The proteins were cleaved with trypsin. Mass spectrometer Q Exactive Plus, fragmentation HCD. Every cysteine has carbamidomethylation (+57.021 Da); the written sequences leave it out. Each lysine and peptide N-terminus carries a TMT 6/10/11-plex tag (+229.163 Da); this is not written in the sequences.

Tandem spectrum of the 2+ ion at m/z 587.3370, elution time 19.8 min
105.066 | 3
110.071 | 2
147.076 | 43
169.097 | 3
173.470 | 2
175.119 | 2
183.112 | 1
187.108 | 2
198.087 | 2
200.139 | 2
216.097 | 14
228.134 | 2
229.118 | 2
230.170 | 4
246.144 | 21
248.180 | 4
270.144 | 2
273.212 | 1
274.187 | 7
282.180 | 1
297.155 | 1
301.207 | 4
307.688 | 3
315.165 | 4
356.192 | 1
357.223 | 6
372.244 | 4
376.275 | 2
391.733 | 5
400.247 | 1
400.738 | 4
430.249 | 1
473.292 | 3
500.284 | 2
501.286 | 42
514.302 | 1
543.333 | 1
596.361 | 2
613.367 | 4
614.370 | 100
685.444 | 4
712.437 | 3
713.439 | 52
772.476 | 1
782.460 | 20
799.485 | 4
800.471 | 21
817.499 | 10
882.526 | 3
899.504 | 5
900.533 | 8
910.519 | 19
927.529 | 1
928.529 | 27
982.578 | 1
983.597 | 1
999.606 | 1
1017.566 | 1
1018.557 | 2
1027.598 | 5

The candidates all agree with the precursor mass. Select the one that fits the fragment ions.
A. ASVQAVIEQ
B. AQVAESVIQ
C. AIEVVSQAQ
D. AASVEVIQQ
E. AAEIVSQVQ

Final answer: E, AAEIVSQVQ. In terms of matched b and y ions, the counts are 3 for A, 3 for B, 4 for C, 4 for D and 10 for E.

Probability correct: 0.99
Annotated peaks: y1 147.076, int. VS-H2O 169.097, int. VS 187.108, int. SQ-H2O 198.087, int. SQ 216.097, y2-H2O 228.134, y2-NH3 229.118, cleaved tag 230.170, y2 246.144, a1 273.212, int. VSQ-H2O 297.155, b1 301.207, int. VSQ 315.165, y3-H2O 356.192, b2 372.244, a3 473.292, b3 501.286, b4-H2O 596.361, b4 614.370, a5 685.444, b5 713.439, a6 772.476, b6-H2O 782.460, b6 800.471, a7 900.533, b7-H2O 910.519, b7 928.529, a8 999.606, b8 1027.598